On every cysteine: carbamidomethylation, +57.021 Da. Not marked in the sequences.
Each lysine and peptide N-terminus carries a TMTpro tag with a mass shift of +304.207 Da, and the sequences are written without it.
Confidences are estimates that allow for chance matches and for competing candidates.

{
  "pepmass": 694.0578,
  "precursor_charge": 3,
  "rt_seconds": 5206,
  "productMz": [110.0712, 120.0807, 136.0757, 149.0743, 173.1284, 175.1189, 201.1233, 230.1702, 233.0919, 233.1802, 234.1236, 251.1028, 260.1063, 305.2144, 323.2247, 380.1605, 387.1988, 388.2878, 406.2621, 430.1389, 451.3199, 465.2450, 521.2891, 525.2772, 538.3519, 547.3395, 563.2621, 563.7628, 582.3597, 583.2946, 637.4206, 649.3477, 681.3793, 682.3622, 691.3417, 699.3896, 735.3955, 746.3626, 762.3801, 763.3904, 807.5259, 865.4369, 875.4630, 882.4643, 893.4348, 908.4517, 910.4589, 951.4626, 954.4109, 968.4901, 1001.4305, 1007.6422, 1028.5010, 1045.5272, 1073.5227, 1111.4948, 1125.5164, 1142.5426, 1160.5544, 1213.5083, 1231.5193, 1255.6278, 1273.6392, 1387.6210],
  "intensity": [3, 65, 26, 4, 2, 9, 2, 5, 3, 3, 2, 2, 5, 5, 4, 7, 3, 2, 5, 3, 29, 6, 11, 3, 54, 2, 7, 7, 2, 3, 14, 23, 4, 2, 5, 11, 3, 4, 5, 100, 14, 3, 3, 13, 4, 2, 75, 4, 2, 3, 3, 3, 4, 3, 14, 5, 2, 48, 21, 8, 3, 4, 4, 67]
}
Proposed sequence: TDQNFYSLLGVSK [99%]
Error: +0.9 ppm
Bonds covered: 11 of 12
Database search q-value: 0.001
Organism: Rattus norvegicus
Observed mass: 2079.152 Da
Specificity: one end was not made by the enzyme
Order taken from the database: L9-G10
Fragment ions: 120.0807: imm F, 136.0757: imm Y, 173.1284: int(SL-28), 201.1233: int(SL), 233.0919: int(YS-18), 251.1028: int(YS), 305.2144: whole tag, 406.2621: b1, 451.3199: y1, 521.2891: b2, 538.3519: y2, 637.4206: y3, 649.3477: b3, 735.3955: a4, 746.3626: b4-17, 763.3904: b4, 807.5259: y5, 882.4643: a5, 893.4348: b5-17, 910.4589: b5, 1007.6422: y7, 1045.5272: a6, 1073.5227: b6, 1142.5426: b7-18, 1160.5544: b7, 1255.6278: b8-18, 1273.6392: b8

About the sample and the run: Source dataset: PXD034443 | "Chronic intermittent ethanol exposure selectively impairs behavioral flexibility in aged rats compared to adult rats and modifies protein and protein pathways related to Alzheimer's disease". Source organism: Rattus norvegicus. Conditions of this sample: material: hippocampus; time: young adult (8 weeks old at start); tmt mix: ethanol gavage and water gavage rats; fraction: 14. The peptides come from proteins digested with trypsin. MS instrument: Q Exactive HF.